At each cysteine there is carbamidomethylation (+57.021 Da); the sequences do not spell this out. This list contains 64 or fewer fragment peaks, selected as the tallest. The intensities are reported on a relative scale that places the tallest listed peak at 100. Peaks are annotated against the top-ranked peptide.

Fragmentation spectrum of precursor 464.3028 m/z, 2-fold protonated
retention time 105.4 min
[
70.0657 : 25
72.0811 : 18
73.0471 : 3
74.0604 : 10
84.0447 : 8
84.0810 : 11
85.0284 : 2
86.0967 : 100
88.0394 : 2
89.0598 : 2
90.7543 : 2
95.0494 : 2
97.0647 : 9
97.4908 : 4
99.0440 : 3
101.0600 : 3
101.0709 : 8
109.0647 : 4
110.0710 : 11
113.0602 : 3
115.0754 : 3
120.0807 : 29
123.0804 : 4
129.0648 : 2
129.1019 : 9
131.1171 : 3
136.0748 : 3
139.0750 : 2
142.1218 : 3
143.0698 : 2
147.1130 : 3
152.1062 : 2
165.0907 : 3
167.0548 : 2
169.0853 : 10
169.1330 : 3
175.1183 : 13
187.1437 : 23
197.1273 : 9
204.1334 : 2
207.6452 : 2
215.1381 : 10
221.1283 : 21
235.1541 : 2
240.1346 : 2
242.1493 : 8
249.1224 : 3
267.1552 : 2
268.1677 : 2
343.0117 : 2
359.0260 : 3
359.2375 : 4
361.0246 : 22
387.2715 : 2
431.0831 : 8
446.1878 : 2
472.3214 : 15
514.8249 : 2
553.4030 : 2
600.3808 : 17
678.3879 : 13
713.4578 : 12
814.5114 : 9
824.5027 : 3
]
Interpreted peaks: y1 +R = 175.1183, y3 +LA = 359.2375, y4 +I = 472.3214, y5 +Q = 600.3808, y6 +L = 713.4578, y7 +T = 814.5114, b2 +LT = 215.1381, b2-H2O = 197.1273, a2 = 187.1437, internal LQ = 242.1493, immonium T = 74.0604, immonium Q-NH3 = 84.0447, immonium L/I = 86.0967, immonium Q = 101.0709
Suggested sequence: LTLQILAR
Chance of being right: 0.99
Close rivals: none
Chemical formula: C42H78N12O11 | Matched intensity: 47% | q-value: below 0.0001 | Protein: Conserved oligomeric Golgi complex subunit 2 (Cog2, Q921L5) | Precursor neutral mass: 926.591 Da

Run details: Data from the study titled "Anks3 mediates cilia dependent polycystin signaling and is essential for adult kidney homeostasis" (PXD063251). The sample comes from Mus musculus. Sample conditions: strain: Pkd1 flox/flox; Pax8rtTA; TetOCre; material: primary kidney cell culture; extract: anti-Anks3 immunoprecipitate, 75 kDa gel band. Protein digestion was performed with trypsin. The peptides were measured on Q Exactive Plus.